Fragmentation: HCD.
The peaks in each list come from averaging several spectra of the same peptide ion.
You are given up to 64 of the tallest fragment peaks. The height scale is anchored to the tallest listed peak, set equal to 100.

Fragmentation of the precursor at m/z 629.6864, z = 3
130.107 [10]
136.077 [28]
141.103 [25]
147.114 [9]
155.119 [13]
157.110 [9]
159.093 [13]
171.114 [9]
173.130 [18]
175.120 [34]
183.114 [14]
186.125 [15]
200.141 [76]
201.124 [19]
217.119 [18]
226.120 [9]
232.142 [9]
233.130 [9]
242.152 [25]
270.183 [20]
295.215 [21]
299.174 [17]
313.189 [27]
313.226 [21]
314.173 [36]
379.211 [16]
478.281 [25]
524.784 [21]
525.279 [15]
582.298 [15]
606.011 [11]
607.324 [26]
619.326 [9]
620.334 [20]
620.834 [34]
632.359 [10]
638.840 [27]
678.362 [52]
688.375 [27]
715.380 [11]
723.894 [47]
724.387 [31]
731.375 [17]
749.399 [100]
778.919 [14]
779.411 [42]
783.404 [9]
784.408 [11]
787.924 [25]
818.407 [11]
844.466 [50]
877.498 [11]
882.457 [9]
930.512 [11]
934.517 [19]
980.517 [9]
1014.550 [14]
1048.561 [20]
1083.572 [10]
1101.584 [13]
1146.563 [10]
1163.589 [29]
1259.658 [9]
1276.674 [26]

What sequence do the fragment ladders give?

Converting the precursor at m/z 629.6864 (3+) to neutral mass gives 1886.037 Da.

Series: y; read from: C-terminus; start: water plus a proton (19.018):
y1 175.120: +156.102 = R
y2 232.142: +57.022 = G
y3 379.211: +147.069 = F
y4 478.281: +99.070 = V
y5 607.324: +129.043 = E
y6 678.362: +71.038 = A
y7 749.399: +71.037 = A
y8 877.498: +128.099 = K
y9 934.517: +57.019 = G
y10 1048.561: +114.044 = N
y11 1163.589: +115.028 = D
y12 1276.674: +113.085 = L/I
Difference between MH+ and the last y ion: 610.37 = a gap, not read here

Take a proton (1.007) as the start and read the b series from the N-terminus:
b2 200.141: +199.134 = a gap, perhaps A + K
b3 313.226: +113.085 = L/I

Between the cleavages of b 313.226 and y 1276.674, by the precursor mass: 298.15 = a gap, not read here

Reading, N- to C-terminus: {199.134}L{298.15}LDNGKAAEVFGR (unresolved stretches are given as masses). I and L are not distinguished.

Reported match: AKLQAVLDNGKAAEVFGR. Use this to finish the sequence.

199.134 Da is AK, whose residues add up to 199.132.
298.15 Da is QAV, whose residues add up to 298.164.
The peptide's calculated mass is 1886.037 Da.

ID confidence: 99%
Annotated peaks: 157.110 is y_1-H2O+, 171.114 is internal AV, 175.120 is y_1+, 183.114 is b_2-NH3+, 186.125 is internal GK, 200.141 is b_2+, 232.142 is y_2+, 242.152 is internal LQ, 295.215 is b_3-H2O+, 299.174 is internal QAV, 313.189 is internal LQA, 313.226 is b_3+, 379.211 is y_3+, 478.281 is y_4+, 524.784 is y_10++, 525.279 is y_10++ isotope, 582.298 is y_11++, 606.011 is y_17+++, 607.324 is y_5+, 632.359 is b_13-NH3++, 638.840 is y_12++, 678.362 is y_6+, 688.375 is y_13++, 715.380 is y_14-NH3++, 723.894 is y_14++, 724.387 is y_14++ isotope, 749.399 is y_7+, 778.919 is y_15-H2O++, 779.411 is y_15-NH3++, 787.924 is y_15++, 844.466 is y_16++, 877.498 is y_8+, 934.517 is y_9+, 1048.561 is y_10+, 1146.563 is y_11-NH3+, 1163.589 is y_11+, 1259.658 is y_12-NH3+, 1276.674 is y_12+